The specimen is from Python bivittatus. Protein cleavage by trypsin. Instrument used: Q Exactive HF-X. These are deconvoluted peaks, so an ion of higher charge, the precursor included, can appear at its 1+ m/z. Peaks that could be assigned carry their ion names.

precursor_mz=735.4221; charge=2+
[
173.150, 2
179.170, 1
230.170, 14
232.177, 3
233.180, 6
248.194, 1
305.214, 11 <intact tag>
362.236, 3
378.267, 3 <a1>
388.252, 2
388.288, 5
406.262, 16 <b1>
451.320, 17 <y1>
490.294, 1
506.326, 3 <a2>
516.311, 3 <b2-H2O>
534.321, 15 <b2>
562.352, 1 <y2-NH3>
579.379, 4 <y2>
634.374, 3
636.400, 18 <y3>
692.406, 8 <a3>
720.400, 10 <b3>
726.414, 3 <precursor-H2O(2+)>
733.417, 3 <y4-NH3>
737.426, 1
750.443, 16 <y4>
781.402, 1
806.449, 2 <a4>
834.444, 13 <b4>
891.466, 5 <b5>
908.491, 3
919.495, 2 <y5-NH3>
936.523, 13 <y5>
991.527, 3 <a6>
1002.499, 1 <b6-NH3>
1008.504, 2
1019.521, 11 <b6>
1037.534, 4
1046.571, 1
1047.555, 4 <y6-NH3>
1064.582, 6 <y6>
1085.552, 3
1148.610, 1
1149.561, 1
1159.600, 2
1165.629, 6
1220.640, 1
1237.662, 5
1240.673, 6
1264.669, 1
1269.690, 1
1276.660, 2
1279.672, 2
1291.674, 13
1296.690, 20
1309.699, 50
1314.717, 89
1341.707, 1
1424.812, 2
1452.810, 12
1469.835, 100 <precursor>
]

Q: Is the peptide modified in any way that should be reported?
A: Yes. To report: a TMTpro tag on the N-terminus and a TMTpro tag on K7.

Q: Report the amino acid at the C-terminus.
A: Lysine, K.

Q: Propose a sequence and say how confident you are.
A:
- [TMTpro]-TQWNGQK[TMTpro] | 99%

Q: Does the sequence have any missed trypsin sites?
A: No site was missed.

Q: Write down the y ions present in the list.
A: y1, y2, y3, y4, y5 and y6.

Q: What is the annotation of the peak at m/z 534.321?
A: The m/z 534.321 peak is b2, meaning the first 2 residues (TQ), charge 1+.

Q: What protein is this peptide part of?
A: Adenylyl cyclase-associated protein (CAP1, A0A9F2QYB0), residues 461 to 467.